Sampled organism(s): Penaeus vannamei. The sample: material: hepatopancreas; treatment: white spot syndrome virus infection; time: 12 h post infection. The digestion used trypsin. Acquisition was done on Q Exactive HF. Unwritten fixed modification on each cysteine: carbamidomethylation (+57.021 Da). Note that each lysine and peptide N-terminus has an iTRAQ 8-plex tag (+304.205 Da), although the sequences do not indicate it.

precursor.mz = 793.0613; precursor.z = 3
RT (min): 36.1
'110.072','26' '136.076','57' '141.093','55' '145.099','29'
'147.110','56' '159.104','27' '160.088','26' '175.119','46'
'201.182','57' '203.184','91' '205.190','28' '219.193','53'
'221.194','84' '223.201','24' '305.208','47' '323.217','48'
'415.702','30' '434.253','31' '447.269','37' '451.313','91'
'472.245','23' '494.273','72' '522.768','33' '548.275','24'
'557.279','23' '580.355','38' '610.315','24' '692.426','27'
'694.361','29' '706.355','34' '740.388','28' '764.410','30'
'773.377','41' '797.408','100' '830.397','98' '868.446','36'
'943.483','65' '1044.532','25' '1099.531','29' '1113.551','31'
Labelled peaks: y1 +K (451.313), y2 +E (580.355), y3 +C (740.388), y4 +G (797.408), y5 +A (868.446), y8 +GSS (1099.531), b3 +GM[Oxidation]T (610.315), b4 +Y (773.377), b5 +G (830.397), b6 +I (943.483), b7 +T (1044.532), b8-H2O (1113.551), immonium Y (136.076)
Ranked matches: {"GM[Oxidation]TYGITSFGSSAGCEK": "99%"}
PTMs: oxidation on M2; Theoretical neutral mass: 2376.1551 Da; Precursor error: +2.9 ppm; Explained intensity: 38%; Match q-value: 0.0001; Measured neutral mass: 2376.162 Da; Order not shown by the fragments: G1-T3, S8-F9, G10-S12